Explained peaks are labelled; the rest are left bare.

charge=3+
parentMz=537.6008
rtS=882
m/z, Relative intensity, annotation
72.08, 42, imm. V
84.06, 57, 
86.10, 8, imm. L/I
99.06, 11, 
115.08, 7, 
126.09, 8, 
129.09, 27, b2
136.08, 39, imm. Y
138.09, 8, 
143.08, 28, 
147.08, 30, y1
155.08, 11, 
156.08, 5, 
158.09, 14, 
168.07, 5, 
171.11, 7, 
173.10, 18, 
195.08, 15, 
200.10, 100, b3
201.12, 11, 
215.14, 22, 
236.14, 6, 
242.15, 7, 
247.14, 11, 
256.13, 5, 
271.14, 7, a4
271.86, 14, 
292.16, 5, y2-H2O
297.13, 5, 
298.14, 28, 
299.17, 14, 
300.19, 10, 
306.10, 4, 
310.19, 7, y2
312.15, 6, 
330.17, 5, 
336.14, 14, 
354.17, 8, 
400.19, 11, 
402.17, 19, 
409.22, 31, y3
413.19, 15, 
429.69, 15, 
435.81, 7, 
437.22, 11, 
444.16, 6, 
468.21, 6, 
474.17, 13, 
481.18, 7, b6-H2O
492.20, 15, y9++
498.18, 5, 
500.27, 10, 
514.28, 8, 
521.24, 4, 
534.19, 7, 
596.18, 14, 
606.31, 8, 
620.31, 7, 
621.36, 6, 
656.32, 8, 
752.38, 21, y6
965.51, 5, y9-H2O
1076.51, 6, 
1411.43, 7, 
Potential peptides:
1. AGAVAEEGSSLETVYK (99%)
Formula: C69H111N17O27
Error: -1.8 ppm
Matched intensity: 38%
Organism: Apis mellifera
Observed mass: 1609.781 Da
Cleavage: one end was not made by the enzyme

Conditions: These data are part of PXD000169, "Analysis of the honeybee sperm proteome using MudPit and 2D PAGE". Sample source (organism): Apis mellifera. Conditions of this sample: material: sperm; time: adult male, 2-3 weeks after emergence; method: MudPIT, strong cation exchange then C18, Agilent QTOF. Proteins were digested with trypsin. Expect fragment mass errors of up to 0.5 m/z.